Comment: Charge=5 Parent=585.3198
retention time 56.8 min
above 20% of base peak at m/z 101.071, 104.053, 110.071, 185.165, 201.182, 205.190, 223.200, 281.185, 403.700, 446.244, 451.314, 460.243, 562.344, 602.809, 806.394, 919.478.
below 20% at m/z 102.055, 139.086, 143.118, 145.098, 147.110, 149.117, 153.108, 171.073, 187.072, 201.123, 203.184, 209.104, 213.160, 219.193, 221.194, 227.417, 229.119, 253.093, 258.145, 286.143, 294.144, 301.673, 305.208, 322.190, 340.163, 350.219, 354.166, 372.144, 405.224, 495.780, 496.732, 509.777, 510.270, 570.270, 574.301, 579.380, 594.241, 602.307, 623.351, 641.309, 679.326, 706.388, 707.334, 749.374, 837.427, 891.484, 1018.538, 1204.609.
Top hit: VIHDHFGIVEGLMTTVHAITATQK(itraq8) - 90%
Mods: an iTRAQ 8-plex tag on K24 | Molecular formula: C124[13C]7H212N35[15N]O37S | Calculated monoisotopic mass: 2921.5740 Da | Precursor mass error: -3.9 ppm | Bond coverage: 11 of 23 | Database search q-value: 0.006 | Neutral mass: 2921.563 Da | Order not fixed by the main ion series: V1-I2, D4-H5, L12-T22
Interpreted peaks: Q immonium (101.071), E immonium (102.055), M immonium (104.053), H immonium (110.071), a2 (185.165), internal EG (187.072), internal TV (201.123), internal HA (209.104), b2 (213.160), internal VE (229.119), internal HD (253.093), internal HAI (322.190), b3 (350.219), b7++ (403.700), y1 (451.314), b8++ (460.243), b9++ (509.777), b10++ (574.301), y2 (579.380), b5 (602.307), b11++ (602.809), b6 (749.374), b7 (806.394), a8 (891.484), b8 (919.478), b9 (1018.538), b11 (1204.609)

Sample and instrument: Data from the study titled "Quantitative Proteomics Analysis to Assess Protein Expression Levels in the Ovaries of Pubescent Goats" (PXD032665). The biological material was derived from Capra hircus. Experimental condition: strain: Anhui white goat; material: ovary; itraq mix: prepubertal and pubertal ovaries. Enzyme: trypsin. Measured on Q Exactive HF.